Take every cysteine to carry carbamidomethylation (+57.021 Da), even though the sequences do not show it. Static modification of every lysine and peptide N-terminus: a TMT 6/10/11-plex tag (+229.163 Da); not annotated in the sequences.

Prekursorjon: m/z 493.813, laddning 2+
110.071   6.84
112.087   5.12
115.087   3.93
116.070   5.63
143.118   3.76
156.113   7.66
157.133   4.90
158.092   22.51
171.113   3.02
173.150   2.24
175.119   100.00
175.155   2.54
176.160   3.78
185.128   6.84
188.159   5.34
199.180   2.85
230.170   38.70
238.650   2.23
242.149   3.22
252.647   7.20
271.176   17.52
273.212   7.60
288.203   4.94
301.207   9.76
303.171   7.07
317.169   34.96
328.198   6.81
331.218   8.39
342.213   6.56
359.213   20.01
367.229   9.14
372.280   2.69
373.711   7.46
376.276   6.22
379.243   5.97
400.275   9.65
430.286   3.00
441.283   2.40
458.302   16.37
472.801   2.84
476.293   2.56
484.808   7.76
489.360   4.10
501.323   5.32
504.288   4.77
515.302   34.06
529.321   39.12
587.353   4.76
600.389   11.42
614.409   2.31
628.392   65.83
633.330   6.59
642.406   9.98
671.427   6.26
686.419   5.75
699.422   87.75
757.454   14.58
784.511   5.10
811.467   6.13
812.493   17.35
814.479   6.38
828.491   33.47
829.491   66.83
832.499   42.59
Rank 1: AVEIGLR (90%)
Elemental formula: C41[13C]4H80N11[15N]O12; Calculated monoisotopic mass: 985.6123 Da; Cleavages seen: 6 of 6
Assigned peaks:
- 175.119: y1
- 699.422: b5
- 529.321: b3
- 230.170: intact tag
- 158.092: y1-NH3
- 271.176: y2-NH3
- 642.406: b4
- 301.207: b1
- 400.275: b2
- 484.808: prec-H2O^2
- 273.212: a1
- 328.198: y3-NH3
- 671.427: a5
- 686.419: y6
- 501.323: a3
- 112.087: immonium R-NH3
- 288.203: y2
- 587.353: y5
- 143.118: int(IG-CO)
- 171.113: int(IG)
- 372.280: a2
- 441.283: y4-NH3
- 614.409: a4

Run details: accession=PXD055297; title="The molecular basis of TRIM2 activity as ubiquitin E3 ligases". The study covers Homo sapiens and Mus musculus. The protease here was trypsin. Fragmented by HCD.